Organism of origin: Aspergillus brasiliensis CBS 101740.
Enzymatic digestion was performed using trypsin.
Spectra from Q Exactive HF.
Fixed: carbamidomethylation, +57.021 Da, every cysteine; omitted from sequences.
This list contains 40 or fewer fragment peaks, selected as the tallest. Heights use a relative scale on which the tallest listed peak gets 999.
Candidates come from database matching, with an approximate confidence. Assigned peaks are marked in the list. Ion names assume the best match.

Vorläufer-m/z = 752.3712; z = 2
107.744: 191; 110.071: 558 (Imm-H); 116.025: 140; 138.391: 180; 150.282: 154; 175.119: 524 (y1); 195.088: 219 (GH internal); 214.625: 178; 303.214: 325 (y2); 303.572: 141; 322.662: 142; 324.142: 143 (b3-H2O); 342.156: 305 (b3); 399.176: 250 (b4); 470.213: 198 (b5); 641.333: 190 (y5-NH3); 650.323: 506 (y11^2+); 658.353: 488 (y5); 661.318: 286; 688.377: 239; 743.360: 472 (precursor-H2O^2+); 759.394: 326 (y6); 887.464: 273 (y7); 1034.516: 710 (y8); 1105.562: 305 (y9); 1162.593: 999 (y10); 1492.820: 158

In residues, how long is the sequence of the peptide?
The peptide is 13 residues long.

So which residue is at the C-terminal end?
Arginine (R).

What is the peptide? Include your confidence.
1. FGHGAFQTPEEKR (secure, 99%)

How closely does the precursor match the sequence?
From the calculated m/z, 752.3706, an error of +0.8 ppm follows.

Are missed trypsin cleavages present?
1, namely after K12.